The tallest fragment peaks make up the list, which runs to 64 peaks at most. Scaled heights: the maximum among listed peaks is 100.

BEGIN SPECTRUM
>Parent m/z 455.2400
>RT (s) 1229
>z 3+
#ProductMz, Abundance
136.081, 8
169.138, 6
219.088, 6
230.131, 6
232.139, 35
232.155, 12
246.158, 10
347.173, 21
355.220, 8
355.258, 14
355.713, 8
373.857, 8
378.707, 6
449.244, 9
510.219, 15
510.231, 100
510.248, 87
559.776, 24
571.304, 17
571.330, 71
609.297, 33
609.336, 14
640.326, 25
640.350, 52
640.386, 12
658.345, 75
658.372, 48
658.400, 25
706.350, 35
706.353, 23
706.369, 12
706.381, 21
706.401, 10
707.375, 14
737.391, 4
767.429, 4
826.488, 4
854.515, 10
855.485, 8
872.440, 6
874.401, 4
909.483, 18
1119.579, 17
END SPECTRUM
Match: RVVTDSPVYDGR
Posterior probability: 99%
Other candidates: none in contention
PTMs: none
Chemical formula: C58H94N18O20
Theoretical neutral mass: 1362.6892 Da
Mass error: +6.6 ppm
Matched intensity: 46%
Bond coverage: 7 of 11
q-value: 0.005
Precursor neutral mass: 1362.698 Da
Order not fixed by the main ion series: R1-V3, T4-D5, G11-R12
Peak labels: 232.139 -> y2 | 347.173 -> y3 | 355.258 -> b3 | 449.244 -> prec-H2O^3 | 510.231 -> y4 | 571.330 -> b5 | 609.297 -> y5 | 640.350 -> b6-H2O | 658.345 -> b6 | 706.353 -> y6 | 737.391 -> b7-H2O

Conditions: The study covers Arabidopsis thaliana and Zea mays. The protein sample was treated with trypsin for digestion. Measured on TripleTOF 5600.